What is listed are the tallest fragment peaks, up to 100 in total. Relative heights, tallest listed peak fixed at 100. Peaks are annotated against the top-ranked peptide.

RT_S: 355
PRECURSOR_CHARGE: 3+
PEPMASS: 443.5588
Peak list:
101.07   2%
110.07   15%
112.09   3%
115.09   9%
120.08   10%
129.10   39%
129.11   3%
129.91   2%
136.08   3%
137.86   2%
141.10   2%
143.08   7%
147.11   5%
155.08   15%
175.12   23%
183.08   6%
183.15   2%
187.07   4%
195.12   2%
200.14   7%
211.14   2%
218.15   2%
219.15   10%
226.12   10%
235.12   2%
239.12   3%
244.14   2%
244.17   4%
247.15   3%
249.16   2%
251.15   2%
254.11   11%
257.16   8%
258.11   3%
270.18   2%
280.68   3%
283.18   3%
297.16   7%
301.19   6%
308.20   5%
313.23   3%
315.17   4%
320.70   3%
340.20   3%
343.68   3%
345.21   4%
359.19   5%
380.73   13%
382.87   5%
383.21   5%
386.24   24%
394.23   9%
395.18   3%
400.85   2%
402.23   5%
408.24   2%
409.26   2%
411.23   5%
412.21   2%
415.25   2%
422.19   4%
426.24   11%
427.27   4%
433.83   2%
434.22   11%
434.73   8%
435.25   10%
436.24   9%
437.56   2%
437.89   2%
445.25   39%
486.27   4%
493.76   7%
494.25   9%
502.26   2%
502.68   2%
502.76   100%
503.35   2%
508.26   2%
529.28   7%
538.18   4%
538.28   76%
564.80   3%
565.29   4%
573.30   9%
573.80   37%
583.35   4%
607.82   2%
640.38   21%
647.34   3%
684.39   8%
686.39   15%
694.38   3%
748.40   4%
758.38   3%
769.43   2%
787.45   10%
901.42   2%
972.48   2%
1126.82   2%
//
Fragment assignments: {"immonium Q": 101.07, "immonium R-NH3": 112.09, "AA-CO internal": 115.09, "immonium R": 129.11, "AA internal": 143.08, "a2": 155.08, "y1": 175.12, "b2": 183.08, "AD internal": 187.07, "a3": 226.12, "b3": 254.11, "AAD internal": 258.11, "y4 2+": 280.68, "y9 3+": 359.19, "y6 2+": 380.73, "y3-NH3": 415.25, "y7-H2O 2+": 436.24, "precursor-H2O 3+": 437.56, "precursor-H2O 3+ isotope": 437.89, "y7 2+": 445.25, "y8-H2O 2+": 493.76, "y8 2+": 502.76, "y9-H2O 2+": 529.28, "y9 2+": 538.28, "y10-H2O 2+": 564.80, "y10-NH3 2+": 565.29, "y10 2+": 573.80}
Peptide call: (-17.03)-QAAADEAEKTRR (0.99)
PTMs: cyclisation to pyroglutamate on the N-terminus; Calculated monoisotopic mass: 1327.6480 Da; Explained intensity: 50%; Source protein: Small acid-soluble spore protein, alpha/beta-type, conserved site (DEACI_0550, A0A8S0W237)

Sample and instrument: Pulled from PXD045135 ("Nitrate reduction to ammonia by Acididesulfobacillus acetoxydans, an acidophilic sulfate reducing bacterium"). Sample species: Acididesulfobacillus acetoxydans. The sample: strain: DSM 29876; material: cells; medium: anoxic basal medium with glycerol and yeast extract; time: mid-exponential phase; treatment: sulfate as electron acceptor (20 mM sulfate). Protein cleavage by trypsin. Spectra were recorded on Orbitrap Exploris 480 using HCD fragmentation.